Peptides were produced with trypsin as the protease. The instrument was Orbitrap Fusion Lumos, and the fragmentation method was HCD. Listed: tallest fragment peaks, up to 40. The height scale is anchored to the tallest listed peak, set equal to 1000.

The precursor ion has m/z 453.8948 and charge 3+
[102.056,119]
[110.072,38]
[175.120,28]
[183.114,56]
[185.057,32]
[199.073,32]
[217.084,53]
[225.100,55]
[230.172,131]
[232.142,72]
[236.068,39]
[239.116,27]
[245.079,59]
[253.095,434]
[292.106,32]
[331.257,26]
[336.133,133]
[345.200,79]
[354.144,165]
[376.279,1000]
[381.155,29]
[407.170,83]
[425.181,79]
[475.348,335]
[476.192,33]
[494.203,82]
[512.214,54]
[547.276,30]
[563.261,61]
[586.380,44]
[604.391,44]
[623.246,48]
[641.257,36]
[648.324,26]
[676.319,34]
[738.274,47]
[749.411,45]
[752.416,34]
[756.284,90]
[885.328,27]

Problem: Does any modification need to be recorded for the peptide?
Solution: Yes. To report: a TMT 6/10/11-plex tag on K10.

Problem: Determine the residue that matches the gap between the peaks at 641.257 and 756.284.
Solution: The two peaks differ by 115.027; this matches aspartate (D), residue mass 115.027.

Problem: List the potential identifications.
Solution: DHTASEDEVK(+229.16)
Probability correct: 0.99

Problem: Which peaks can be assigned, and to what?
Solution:
Imm-E: 102.056
Imm-H: 110.072
int. SE-18: 199.073
int. SE: 217.084
a2: 225.100
tag ion: 230.172
int. HT: 239.116
int. ED: 245.079
b2: 253.095
b3-18: 336.133
b3: 354.144
y1: 376.279
b4-18: 407.170
b4: 425.181
y2: 475.348
b5-18: 494.203
b5: 512.214
y3-18: 586.380
y3: 604.391
b6-18: 623.246
b6: 641.257
b7-18: 738.274
b7: 756.284
b8: 885.328

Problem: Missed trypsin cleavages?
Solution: None present.